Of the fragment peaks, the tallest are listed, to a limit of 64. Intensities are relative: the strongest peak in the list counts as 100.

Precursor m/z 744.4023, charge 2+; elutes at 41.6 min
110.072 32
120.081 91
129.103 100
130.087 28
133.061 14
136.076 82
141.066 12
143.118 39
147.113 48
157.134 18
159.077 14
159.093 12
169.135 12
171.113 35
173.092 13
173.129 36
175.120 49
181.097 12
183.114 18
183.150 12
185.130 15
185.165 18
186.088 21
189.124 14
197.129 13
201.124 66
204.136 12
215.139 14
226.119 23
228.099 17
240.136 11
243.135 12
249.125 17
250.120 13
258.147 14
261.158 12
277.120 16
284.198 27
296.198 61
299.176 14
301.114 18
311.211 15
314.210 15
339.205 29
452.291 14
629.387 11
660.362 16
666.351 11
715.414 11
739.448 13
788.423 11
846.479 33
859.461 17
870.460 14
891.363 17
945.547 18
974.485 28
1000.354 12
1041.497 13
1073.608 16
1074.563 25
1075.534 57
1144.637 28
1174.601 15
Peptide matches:
1. LSLVTN(+0.98)AQGEVVEK, probability 0.99
Modified residues: deamidation on N6
Elemental formula: C64H110N16O24
Intensity explained: 34%
Annotation: [(147.11, "y1 +K"), (660.36, "y6"), (788.42, "y7 +Q"), (859.46, "y8 +A"), (974.49, "y9 +N(+0.98)"), (1075.53, "y10 +T"), (1174.60, "y11 +V"), (201.12, "b2 +LS"), (314.21, "b3 +L"), (129.10, "y1-H2O"), (130.09, "y1-NH3"), (258.15, "y2-H2O"), (183.11, "b2-H2O"), (296.20, "b3-H2O"), (173.13, "a2")]

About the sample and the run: Digestion enzyme: trypsin. Frag. method: HCD.